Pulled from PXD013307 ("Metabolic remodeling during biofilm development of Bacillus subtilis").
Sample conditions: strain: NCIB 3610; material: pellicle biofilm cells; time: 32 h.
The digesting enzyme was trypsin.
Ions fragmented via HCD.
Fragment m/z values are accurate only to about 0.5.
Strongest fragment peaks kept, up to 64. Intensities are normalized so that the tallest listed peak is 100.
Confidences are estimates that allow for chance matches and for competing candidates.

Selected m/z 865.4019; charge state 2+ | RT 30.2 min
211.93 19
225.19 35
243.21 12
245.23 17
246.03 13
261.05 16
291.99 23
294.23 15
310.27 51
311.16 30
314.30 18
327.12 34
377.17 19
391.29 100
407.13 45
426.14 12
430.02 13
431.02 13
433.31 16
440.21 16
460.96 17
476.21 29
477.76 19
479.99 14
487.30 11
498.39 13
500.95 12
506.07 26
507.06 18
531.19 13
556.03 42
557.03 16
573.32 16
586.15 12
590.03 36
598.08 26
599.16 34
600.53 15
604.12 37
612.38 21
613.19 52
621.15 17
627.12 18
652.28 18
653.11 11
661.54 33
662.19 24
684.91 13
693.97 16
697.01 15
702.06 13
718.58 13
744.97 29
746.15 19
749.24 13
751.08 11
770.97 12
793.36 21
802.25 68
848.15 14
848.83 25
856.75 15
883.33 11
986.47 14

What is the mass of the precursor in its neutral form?
1728.789 Da. Working: subtract the proton mass 1.00728 from the m/z, then multiply by 2.

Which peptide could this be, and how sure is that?
HSGSNDFHIDNPVYK
How sure: 0.98

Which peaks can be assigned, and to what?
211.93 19 ?
225.19 35 b2
243.21 12 ?
245.23 17 ?
246.03 13 ?
261.05 16 ?
291.99 23 ?
294.23 15 ?
310.27 51 y2
311.16 30 ?
314.30 18 ?
327.12 34 ?
377.17 19 ?
391.29 100 y3-18
407.13 45 ?
426.14 12 ?
430.02 13 ?
431.02 13 ?
433.31 16 ?
440.21 16 ?
460.96 17 ?
476.21 29 ?
477.76 19 ?
479.99 14 ?
487.30 11 ?
498.39 13 ?
500.95 12 ?
506.07 26 ?
507.06 18 ?
531.19 13 ?
556.03 42 b10^2
557.03 16 ?
573.32 16 ?
586.15 12 ?
590.03 36 ?
598.08 26 b6
599.16 34 ?
600.53 15 ?
604.12 37 ?
612.38 21 ?
613.19 52 ?
621.15 17 ?
627.12 18 ?
652.28 18 ?
653.11 11 ?
661.54 33 b12^2
662.19 24 ?
684.91 13 ?
693.97 16 ?
697.01 15 ?
702.06 13 ?
718.58 13 ?
744.97 29 ?
746.15 19 ?
749.24 13 ?
751.08 11 ?
770.97 12 ?
793.36 21 ?
802.25 68 ?
848.15 14 ?
848.83 25 ?
856.75 15 ?
883.33 11 ?
986.47 14 ?

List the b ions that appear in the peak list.
b2, b6, b10 and b12.

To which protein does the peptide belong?
Protein DltD (dltD, P39578), residues 254 to 268.

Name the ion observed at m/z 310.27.
What appears at m/z 310.27 is y2, namely the last 2 residues (YK), charge 1+.